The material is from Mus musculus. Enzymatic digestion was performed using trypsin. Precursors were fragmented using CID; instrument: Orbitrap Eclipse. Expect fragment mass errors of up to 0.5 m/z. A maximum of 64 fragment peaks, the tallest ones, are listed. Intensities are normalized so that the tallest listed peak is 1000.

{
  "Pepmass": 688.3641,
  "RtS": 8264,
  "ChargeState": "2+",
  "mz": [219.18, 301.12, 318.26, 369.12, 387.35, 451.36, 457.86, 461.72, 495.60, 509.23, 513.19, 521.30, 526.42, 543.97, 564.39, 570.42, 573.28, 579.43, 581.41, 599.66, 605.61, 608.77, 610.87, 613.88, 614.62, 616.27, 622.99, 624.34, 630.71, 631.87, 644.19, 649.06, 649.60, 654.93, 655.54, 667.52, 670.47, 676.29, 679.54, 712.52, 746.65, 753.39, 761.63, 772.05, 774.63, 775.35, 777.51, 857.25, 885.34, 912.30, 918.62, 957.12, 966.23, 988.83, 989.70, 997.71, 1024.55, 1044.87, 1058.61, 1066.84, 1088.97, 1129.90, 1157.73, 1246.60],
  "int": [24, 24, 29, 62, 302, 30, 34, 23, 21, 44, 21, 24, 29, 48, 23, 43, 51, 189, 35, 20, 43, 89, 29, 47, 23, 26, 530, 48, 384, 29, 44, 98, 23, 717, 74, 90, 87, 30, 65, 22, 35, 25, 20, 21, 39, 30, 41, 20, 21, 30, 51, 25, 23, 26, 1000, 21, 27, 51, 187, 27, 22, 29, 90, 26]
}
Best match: [TMTpro]-FFFGDAPASL
Probability: 0.99
Monoisotopic mass: 1374.7144 Da
Bonds covered: 5 of 9
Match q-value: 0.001
Organism: Mus musculus
Termini: one end was not made by the enzyme
Stretches of unproven order: F1-F2, G4-D5, P7-A8, S9-L10
Annotated peaks:
  219.18 y2+
  387.35 y4+
  777.51 y8+
  746.65 b3+
  918.62 b5+
  989.70 b6+
  1157.73 b8+
  581.41 b2-H2O+
  1058.61 a7+
  679.54 precursor-H2O++